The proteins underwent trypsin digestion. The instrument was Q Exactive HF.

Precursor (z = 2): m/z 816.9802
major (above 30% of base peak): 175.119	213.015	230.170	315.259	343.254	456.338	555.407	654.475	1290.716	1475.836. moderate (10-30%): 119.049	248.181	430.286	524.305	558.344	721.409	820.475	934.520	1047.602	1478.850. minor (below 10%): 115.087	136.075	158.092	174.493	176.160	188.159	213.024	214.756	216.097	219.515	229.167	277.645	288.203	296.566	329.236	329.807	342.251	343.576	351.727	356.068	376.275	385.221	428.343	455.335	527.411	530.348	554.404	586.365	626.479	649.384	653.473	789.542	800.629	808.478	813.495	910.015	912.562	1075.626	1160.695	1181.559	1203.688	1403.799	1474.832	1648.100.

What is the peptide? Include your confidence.
* (+229.16)-ISQYVNILANLR	99%

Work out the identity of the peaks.
Y immonium 136.075, y1-NH3 158.092, y1 175.119, whole tag 230.170, y2 288.203, a1 315.259, b1 343.254, y3-NH3 385.221, b2 430.286, a3 530.348, b3 558.344, y5 586.365, b4 721.409, parent-NH3 2+ 808.478, y7 813.495, b5 820.475, y8 912.562, b6 934.520, b7 1047.602, y9 1075.626, b8 1160.695, y10 1203.688, y11 1290.716

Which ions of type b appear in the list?
b1, b2, b3, b4, b5, b6, b7 and b8.

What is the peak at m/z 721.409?
The peak at m/z 721.409 belongs to b4, i.e. the first 4 residues (ISQY), charge 1+.

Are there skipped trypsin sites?
It has none.